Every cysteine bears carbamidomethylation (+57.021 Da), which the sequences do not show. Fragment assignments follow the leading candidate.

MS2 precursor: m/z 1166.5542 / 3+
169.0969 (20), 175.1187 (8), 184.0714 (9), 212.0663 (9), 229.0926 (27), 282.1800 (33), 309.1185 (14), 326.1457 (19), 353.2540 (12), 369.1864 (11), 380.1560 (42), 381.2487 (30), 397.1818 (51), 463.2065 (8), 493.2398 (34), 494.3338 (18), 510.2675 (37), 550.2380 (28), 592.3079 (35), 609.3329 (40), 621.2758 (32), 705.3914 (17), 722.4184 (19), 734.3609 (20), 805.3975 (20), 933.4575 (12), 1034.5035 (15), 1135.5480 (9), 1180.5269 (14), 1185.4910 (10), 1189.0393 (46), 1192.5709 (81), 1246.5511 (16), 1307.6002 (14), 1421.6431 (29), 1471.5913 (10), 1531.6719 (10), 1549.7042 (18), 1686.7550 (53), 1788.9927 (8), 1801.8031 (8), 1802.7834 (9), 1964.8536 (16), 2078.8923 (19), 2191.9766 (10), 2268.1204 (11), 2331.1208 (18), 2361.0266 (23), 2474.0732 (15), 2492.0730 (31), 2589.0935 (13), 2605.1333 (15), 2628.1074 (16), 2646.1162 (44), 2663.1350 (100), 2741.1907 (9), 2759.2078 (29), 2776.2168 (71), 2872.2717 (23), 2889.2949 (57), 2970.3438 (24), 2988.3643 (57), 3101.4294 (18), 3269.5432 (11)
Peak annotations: 2663.14 [y24] | 1192.57 [y11] | 2776.22 [y25] | 2988.36 [y27] | 2889.29 [y26] | 1686.76 [y15] | 397.18 [b4] | 1189.04 [y21²⁺] | 2646.12 [y24-NH3] | 380.16 [b4-NH3] | 609.33 [b6] | 510.27 [b5] | 592.31 [b6-NH3] | 493.24 [b5-NH3] | 282.18 [internal PAI] | 621.28 [y5] | 2492.07 [y22] | 381.25 [internal PAIV] | 2759.21 [y25-NH3] | 1421.64 [y13] | 550.24 [y4] | 229.09 [b2] | 2970.34 [y27-H2O] | 2872.27 [y26-NH3] | 805.40 [y7] | 169.10 [internal PA] | 734.36 [y6] | 722.42 [b7] | 2078.89 [y18] | 326.15 [b3] | 3101.43 [y28] | 1549.70 [y14] | 494.33 [internal PAIVI] | 705.39 [b7-NH3] | 1246.55 [y22²⁺] | 1964.85 [y17] | 1034.50 [y9] | 2474.07 [y22-H2O] | 1180.53 [y21-NH3²⁺] | 1307.60 [y12] | 309.12 [b3-NH3] | 2589.09 [y23-NH3] | 933.46 [y8] | 3269.54 [y30] | 369.19 [a4] | 1531.67 [y14-H2O] | 2191.98 [y19] | 212.07 [b2-NH3] | 1135.55 [y10] | 463.21 [y3] | 1801.80 [y16] | 175.12 [y1]
Call: NNPAIVIIGNN(+0.98)GQINYDHQNDGTTQALASCQR, probability 0.98
Modified residues: deamidation on N11
Monoisotopic mass: 3496.6390 Da
Share of listed intensity explained: 91%
Observed mass: 3496.641 Da
Stretches of unproven order: G9-N10, G12-Q13, C30-Q31

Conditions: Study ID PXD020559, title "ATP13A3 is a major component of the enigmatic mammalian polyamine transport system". The sample derives from Cricetulus griseus. Experimental condition: strain: CHO cells; material: cells; extract: membrane fraction. The protease here was trypsin. Recorded on Q Exactive HF. Charge deconvolution was applied to those fragments whose charge was readable.